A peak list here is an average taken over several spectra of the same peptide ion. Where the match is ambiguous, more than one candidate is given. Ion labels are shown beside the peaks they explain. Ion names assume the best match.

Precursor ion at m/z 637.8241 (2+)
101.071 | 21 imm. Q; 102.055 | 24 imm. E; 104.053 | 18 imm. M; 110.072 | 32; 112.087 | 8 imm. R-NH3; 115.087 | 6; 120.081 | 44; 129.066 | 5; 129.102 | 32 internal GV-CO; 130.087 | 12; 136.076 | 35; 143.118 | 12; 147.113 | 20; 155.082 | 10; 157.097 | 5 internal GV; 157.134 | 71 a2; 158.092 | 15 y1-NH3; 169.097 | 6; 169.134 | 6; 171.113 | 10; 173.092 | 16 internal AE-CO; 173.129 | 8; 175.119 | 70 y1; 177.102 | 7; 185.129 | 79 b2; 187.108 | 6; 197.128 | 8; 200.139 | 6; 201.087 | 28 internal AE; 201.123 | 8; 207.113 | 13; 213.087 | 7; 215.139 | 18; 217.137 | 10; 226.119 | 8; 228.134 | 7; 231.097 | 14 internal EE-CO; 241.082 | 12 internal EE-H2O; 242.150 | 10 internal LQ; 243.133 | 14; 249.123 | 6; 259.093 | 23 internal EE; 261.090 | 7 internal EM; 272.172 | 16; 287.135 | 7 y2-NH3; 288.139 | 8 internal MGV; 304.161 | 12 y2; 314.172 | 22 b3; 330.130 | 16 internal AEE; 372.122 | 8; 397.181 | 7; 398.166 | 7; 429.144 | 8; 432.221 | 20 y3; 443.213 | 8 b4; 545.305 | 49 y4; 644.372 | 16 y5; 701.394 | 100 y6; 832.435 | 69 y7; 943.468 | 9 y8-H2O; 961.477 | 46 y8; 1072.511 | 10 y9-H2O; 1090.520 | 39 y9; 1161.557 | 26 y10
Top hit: LAEEMGVLQER
How sure: near certain, 99%
Modified residues: none | Formula: C53H91N15O19S | Backbone bonds with an ion: 10 of 10

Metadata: The sample analysed here came from Escherichia coli. The technique used to fragment the peptides was HCD.